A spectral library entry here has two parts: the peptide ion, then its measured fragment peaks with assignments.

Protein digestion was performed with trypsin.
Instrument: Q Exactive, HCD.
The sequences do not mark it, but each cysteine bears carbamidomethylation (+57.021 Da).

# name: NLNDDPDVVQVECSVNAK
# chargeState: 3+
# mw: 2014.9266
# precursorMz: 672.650
|mz|abundance (%)|Annotation|
|-----|-----|-----|
|101.072|30|imm. Q|
|115.087|33||
|120.081|18||
|129.102|37|y1-H2O|
|147.113|33|y1|
|159.092|59||
|165.221|16||
|176.161|14||
|178.053|100||
|180.050|18||
|183.113|28||
|188.296|15||
|200.140|82|a2|
|201.124|17|y2-NH3|
|210.024|72||
|213.086|18|DP internal|
|218.150|31|y2|
|228.135|55|b2|
|303.367|18||
|312.156|18|PDV internal|
|315.167|23|y3-NH3|
|332.192|31|y3|
|350.733|16||
|431.263|25|y4|
|518.293|36|y5|
|572.228|25|b5|
|588.372|31||
|613.651|16||
|678.322|66|y6|
|784.310|35|b7|
|807.366|61|y7|
|808.356|19||
|866.356|38|b8-NH3|
|867.329|17||
|883.378|53|b8|
|906.434|76|y8|
|1017.458|38|y9-NH3|
|1034.487|32|y9|
|1307.010|15||
|1649.623|20||
//
Match confidence: confident